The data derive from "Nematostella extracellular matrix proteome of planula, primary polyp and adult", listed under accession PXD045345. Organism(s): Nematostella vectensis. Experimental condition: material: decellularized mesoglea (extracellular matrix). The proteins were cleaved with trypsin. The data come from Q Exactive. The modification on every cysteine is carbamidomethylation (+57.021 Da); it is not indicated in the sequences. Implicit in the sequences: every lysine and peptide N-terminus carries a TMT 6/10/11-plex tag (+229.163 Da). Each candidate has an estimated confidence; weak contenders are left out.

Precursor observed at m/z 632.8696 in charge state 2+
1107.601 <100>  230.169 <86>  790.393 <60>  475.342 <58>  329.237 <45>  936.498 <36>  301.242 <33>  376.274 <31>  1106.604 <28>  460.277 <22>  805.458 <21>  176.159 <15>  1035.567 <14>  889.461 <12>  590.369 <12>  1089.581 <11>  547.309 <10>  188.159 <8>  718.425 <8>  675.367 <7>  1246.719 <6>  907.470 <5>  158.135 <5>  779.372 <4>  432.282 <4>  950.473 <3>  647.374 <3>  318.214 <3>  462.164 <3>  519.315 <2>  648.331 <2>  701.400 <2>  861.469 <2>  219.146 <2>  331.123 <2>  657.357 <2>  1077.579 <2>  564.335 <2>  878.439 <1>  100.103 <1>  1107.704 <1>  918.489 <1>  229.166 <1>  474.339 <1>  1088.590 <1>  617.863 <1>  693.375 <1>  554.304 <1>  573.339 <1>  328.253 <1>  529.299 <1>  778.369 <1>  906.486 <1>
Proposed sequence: VMSQDVK (high)
Monoisotopic mass: 1263.7263 Da | Precursor error: -1.3 ppm | Bond coverage: 6 of 6 | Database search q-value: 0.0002 | Protein match: FERM domain-containing protein (NEMVEDRAFT_v1g247943, A7SXF9) | Protein's organism: Nematostella vectensis | Measured neutral mass: 1263.725 Da | Order not shown by the fragments: none
Matched peaks: cleaved tag = 230.169; a1 = 301.242; b1 = 329.237; internal SQD = 331.123; y1 = 376.274; a2 = 432.282; b2 = 460.277; internal MSQD = 462.164; y2 = 475.342; a3 = 519.315; b3-H2O = 529.299; b3 = 547.309; y3-NH3 = 573.339; y3 = 590.369; a4 = 647.374; b4-H2O = 657.357; b4 = 675.367; y4-NH3 = 701.400; y4 = 718.425; b5 = 790.393; y5 = 805.458; a6 = 861.469; b6 = 889.461; y6-H2O = 918.489; y6 = 936.498